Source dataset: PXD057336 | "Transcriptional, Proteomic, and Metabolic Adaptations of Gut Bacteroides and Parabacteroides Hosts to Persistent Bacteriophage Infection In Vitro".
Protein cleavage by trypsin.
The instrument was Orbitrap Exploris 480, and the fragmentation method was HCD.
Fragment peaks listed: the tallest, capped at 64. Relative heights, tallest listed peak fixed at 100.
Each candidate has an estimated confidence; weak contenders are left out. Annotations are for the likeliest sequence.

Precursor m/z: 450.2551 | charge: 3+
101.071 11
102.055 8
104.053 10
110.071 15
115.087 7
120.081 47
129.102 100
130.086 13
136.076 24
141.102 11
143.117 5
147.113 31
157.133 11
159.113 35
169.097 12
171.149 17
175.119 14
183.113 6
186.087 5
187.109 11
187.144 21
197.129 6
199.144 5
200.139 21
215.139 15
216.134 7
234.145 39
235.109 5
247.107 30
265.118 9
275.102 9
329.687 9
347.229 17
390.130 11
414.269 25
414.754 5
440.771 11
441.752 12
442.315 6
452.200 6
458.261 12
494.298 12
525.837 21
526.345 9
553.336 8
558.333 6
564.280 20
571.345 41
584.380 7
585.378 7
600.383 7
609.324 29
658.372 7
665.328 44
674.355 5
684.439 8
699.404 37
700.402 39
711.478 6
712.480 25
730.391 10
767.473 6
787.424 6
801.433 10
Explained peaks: y(1) +K (147.113), y(2) +S (234.145), y(5) +LGC(cam) (564.280), y(6) +T (665.328), b(4) (458.261), b(5) +I (571.345), y(1)-H2O (129.102), y(1)-NH3 (130.086), y(2)-H2O (216.134), b(5)-H2O (553.336), b(7)-H2O (767.473)
Likeliest peptide: KTIDIITLGC(cam)SK (0.99)
Modified residues: carbamidomethylation on C10
Formula: C58H105N15O19S
Precursor mass error: +0.2 ppm
Share of listed intensity explained: 31%
Backbone bonds with an ion: 6 of 11
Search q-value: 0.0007
Order not shown by the fragments: K1-D4, L8-C10